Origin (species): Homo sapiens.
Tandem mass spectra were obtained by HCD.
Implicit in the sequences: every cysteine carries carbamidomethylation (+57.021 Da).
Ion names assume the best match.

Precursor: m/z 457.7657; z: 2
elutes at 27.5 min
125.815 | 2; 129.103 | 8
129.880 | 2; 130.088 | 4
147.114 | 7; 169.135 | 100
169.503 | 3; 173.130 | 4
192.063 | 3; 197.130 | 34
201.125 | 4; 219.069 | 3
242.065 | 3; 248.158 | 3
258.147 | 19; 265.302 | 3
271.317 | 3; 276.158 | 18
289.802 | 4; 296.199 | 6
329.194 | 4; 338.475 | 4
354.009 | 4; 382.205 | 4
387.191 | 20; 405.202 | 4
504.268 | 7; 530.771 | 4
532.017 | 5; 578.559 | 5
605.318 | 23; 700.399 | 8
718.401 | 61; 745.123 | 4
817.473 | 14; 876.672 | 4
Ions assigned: y(1) = 147.114, y(2) = 276.158, y(3) = 405.202, y(4) = 504.268, y(5) = 605.318, y(6) = 718.401, y(7) = 817.473, b(2) = 197.130, y(1)-H2O = 129.103, y(1)-NH3 = 130.088, y(2)-H2O = 258.147, y(3)-H2O = 387.191, y(6)-H2O = 700.399, a(2) = 169.135, internal TV-CO = 173.130, internal TV = 201.125
Match: PVLTVEEK (99%)
Modifications: none
Elemental formula: C41H71N9O14
Error: +5.2 ppm
Order taken from the database: none